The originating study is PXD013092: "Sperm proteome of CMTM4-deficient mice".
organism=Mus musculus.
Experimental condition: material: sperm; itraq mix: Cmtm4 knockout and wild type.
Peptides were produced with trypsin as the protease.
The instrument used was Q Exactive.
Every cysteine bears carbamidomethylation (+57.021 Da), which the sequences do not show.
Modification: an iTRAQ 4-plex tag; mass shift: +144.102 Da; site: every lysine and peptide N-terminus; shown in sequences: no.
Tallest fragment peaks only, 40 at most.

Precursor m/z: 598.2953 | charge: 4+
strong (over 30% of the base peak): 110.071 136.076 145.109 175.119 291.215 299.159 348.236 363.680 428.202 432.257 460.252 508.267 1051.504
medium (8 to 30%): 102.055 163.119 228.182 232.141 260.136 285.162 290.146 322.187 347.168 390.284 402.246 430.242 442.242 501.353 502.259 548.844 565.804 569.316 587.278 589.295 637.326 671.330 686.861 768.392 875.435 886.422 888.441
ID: DSLHEEYVKDNTYCGK
Reliability: high
Chemical formula: C95[13C]9H160N25[15N]3O34S | Order taken from the database: K9-D10, N11-T12
Interpreted peaks:
- 102.055: Imm-E
- 110.071: Imm-H
- 136.076: Imm-Y
- 145.109: whole tag
- 232.141: a1
- 260.136: b1
- 291.215: y1
- 299.159: b4++
- 347.168: b2
- 348.236: y2
- 363.680: b5++
- 428.202: b6++
- 432.257: a3
- 442.242: b3-H2O
- 460.252: b3
- 502.259: b10+++
- 508.267: y3
- 637.326: y8++
- 671.330: y4
- 686.861: y9++
- 768.392: y10++
- 886.422: y6